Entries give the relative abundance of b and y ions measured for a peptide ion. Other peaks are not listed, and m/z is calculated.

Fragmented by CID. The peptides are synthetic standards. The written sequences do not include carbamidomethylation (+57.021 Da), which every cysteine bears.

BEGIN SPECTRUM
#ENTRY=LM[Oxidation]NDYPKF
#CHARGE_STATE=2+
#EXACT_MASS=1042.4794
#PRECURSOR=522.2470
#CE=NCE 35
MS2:
166.086 : 281 <y1+>, 261.127 : 253 <b2+>, 294.181 : 239 <y2+>, 375.170 : 169 <b3+>, 391.234 : 999 <y3+>, 392.187 : 127 <y6++>, 439.707 : 549 <b7++>, 465.705 : 211 <y7++>,
490.197 : 915 <b4+>, 554.297 : 422 <y4+>, 653.260 : 549 <b5+>, 669.324 : 98 <y5+>, 750.313 : 183 <b6+>, 783.367 : 957 <y6+>, 878.408 : 436 <b7+>, 930.403 : 113 <y7+>
END SPECTRUM

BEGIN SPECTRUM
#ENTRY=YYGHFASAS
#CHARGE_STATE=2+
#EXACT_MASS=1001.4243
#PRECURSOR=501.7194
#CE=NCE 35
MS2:
177.087 : 70 <y2+>, 264.119 : 40 <y3+>, 327.134 : 140 <b2+>, 335.156 : 20 <y4+>, 370.164 : 30 <b6++>, 384.155 : 120 <b3+>, 413.680 : 180 <b7++>, 420.188 : 20 <y8++>,
449.198 : 999 <b8++>, 482.225 : 100 <y5+>, 521.214 : 70 <b4+>, 619.283 : 40 <y6+>, 668.283 : 90 <b5+>, 676.305 : 539 <y7+>, 739.320 : 330 <b6+>, 826.352 : 340 <b7+>,
839.368 : 80 <y8+>, 897.389 : 569 <b8+>
END SPECTRUM

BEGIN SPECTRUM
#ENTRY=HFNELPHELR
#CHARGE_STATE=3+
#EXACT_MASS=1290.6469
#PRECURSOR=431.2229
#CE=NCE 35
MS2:
175.119 : 40 <y1+>, 264.614 : 20 <b4++>, 277.656 : 270 <y4++>, 285.135 : 220 <b2+>, 288.203 : 220 <y2+>, 321.156 : 30 <b5++>, 326.182 : 999 <y5++>, 382.724 : 330 <y6++>,
399.178 : 60 <b3+>, 417.246 : 260 <y3+>, 438.212 : 80 <b7++>, 447.246 : 20 <y7++>, 502.733 : 200 <b8++>, 504.267 : 300 <y8++>, 528.220 : 819 <b4+>, 554.305 : 320 <y4+>,
559.275 : 30 <b9++>, 577.801 : 509 <y9++>, 641.304 : 450 <b5+>, 651.357 : 979 <y5+>, 738.357 : 40 <b6+>, 764.441 : 50 <y6+>, 893.484 : 20 <y7+>
END SPECTRUM

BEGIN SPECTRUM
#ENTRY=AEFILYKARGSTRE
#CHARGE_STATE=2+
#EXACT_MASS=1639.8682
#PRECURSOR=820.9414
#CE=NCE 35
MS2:
304.162 : 15 <y2+>, 348.155 : 182 <b3+>, 405.209 : 30 <y3+>, 433.245 : 91 <b7++>, 452.752 : 15 <y8++>, 461.239 : 136 <b4+>, 492.241 : 30 <y4+>, 534.283 : 30 <y9++>,
546.814 : 45 <b9++>, 549.263 : 197 <y5+>, 574.324 : 91 <b5+>, 575.324 : 45 <b10++>, 590.825 : 30 <y10++>, 647.367 : 121 <y11++>, 705.364 : 30 <y6+>, 720.902 : 999 <y12++>,
737.387 : 61 <b6+>, 747.415 : 908 <b13++>, 776.401 : 106 <y7+>, 785.423 : 45 <y13++>, 904.496 : 45 <y8+>, 936.519 : 61 <b8+>, 1067.559 : 30 <y9+>, 1092.620 : 136 <b9+>,
1149.641 : 15 <b10+>, 1180.643 : 15 <y10+>, 1236.674 : 15 <b11+>
END SPECTRUM

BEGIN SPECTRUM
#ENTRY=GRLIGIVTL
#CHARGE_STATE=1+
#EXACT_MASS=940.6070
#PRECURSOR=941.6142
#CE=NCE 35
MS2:
327.214 : 187 <b3+>, 440.298 : 187 <b4+>, 497.319 : 187 <b5+>, 610.404 : 437 <b6+>, 709.472 : 749 <b7+>, 810.520 : 999 <b8+>
END SPECTRUM

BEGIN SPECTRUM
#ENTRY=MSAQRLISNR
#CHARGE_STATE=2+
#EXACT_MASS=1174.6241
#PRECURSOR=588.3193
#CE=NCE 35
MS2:
175.119 : 291 <y1+>, 219.080 : 125 <b2+>, 287.642 : 42 <b5++>, 289.162 : 97 <y2+>, 290.117 : 83 <b3+>, 344.184 : 42 <b6++>, 376.194 : 749 <y3+>, 379.735 : 83 <y6++>,
400.726 : 55 <b7++>, 418.175 : 125 <b4+>, 443.764 : 180 <y7++>, 444.242 : 28 <b8++>, 479.283 : 278 <y8++>, 489.278 : 611 <y4+>, 501.263 : 97 <b9++>, 522.799 : 222 <y9++>,
574.277 : 458 <b5+>, 602.362 : 819 <y5+>, 687.361 : 278 <b6+>, 758.463 : 42 <y6+>, 800.445 : 999 <b7+>, 887.477 : 250 <b8+>, 957.559 : 55 <y8+>, 1001.520 : 930 <b9+>,
1044.591 : 14 <y9+>
END SPECTRUM

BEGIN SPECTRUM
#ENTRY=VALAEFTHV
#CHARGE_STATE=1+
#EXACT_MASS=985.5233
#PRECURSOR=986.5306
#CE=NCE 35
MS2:
356.193 : 70 <y3+>, 484.277 : 20 <b5+>, 503.261 : 100 <y4+>, 631.345 : 70 <b6+>, 632.304 : 70 <y5+>, 703.341 : 130 <y6+>, 732.393 : 90 <b7+>, 816.425 : 170 <y7+>,
869.452 : 999 <b8+>, 887.462 : 290 <y8+>
END SPECTRUM

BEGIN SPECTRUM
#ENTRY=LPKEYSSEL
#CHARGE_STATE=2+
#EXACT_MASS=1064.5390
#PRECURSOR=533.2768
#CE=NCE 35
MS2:
211.144 : 30 <b2+>, 261.145 : 30 <y2+>, 339.239 : 30 <b3+>, 348.177 : 20 <y3+>, 359.692 : 20 <b6++>, 403.208 : 30 <b7++>, 428.208 : 10 <y7++>, 435.209 : 50 <y4+>,
467.729 : 999 <b8++>, 468.282 : 150 <b4+>, 476.735 : 649 <y8++>, 598.272 : 20 <y5+>, 631.345 : 100 <b5+>, 718.377 : 80 <b6+>, 727.314 : 20 <y6+>, 805.409 : 160 <b7+>,
855.409 : 130 <y7+>, 934.452 : 290 <b8+>, 952.462 : 180 <y8+>
END SPECTRUM